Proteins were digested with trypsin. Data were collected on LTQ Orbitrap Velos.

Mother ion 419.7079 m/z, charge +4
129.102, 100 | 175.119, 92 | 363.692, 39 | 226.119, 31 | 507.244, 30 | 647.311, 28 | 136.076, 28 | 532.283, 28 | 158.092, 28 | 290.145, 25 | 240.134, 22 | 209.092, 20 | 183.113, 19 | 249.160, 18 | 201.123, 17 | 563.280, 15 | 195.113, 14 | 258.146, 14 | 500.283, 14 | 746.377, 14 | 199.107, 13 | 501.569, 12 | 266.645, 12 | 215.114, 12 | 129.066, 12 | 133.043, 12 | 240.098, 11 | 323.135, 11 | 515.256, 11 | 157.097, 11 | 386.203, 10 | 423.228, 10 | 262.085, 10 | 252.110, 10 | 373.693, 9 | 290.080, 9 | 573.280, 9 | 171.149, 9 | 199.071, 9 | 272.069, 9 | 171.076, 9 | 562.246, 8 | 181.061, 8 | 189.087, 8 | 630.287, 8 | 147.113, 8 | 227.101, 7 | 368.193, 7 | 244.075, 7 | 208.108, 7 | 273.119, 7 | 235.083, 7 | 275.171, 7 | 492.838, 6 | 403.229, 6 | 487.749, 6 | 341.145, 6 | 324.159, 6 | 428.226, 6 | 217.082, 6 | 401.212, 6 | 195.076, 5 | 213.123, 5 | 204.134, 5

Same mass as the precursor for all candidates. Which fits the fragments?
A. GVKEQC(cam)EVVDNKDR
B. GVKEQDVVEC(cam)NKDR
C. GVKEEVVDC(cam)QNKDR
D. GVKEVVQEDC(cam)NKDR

GVKEQC(cam)EVVDNKDR, labeled A. The matched b and y ions number 13 for A, 7 for B, 6 for C and 6 for D.

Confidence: 99%
Labelled peaks:
  129.102 a(2)
  133.043 immonium C(cam)
  157.097 b(2)
  158.092 y(1)-NH3
  175.119 y(1)
  199.107 b(4)-NH3^2
  240.134 internal KE-H2O
  258.146 internal KE
  262.085 internal C(cam)E-CO
  266.645 y(4)^2
  272.069 internal C(cam)E-H2O
  273.119 y(2)-NH3
  290.080 internal C(cam)E
  290.145 y(2)
  324.159 y(5)^2
  368.193 internal KEQ-H2O
  373.693 y(6)^2
  386.203 internal KEQ
  401.212 y(3)-NH3
  423.228 y(7)^2
  487.749 y(8)^2
  507.244 y(12)^3
  515.256 b(9)^2
  532.283 y(4)
  630.287 y(5)-NH3
  647.311 y(5)
  746.377 y(6)